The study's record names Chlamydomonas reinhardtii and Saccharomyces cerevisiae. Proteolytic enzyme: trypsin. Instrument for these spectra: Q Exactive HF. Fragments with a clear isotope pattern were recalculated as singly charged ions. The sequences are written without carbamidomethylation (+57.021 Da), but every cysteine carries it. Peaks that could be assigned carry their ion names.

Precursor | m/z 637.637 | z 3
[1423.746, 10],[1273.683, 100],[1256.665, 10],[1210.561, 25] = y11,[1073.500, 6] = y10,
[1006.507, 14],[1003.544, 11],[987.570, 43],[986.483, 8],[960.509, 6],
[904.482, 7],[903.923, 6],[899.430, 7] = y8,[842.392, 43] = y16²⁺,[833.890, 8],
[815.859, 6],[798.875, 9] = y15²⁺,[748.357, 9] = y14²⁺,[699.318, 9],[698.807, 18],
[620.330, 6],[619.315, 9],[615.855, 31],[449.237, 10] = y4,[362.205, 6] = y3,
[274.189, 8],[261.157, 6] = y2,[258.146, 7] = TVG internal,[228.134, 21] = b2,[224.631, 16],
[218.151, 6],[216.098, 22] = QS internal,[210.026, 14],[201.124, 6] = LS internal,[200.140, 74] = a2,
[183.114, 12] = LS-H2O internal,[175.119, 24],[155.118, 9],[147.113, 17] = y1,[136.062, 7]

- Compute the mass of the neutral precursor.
  1909.889 Da = 3 × (m/z − 1.00728).

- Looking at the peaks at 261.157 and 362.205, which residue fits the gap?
  Gap: 101.048 | Match: threonine (T) | Residue mass: 101.048

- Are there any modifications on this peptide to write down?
  The answer is no.

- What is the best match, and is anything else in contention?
    NLSTVGEHSSGHQQSTNK | secure, 99%

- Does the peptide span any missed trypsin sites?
  No missed cleavages.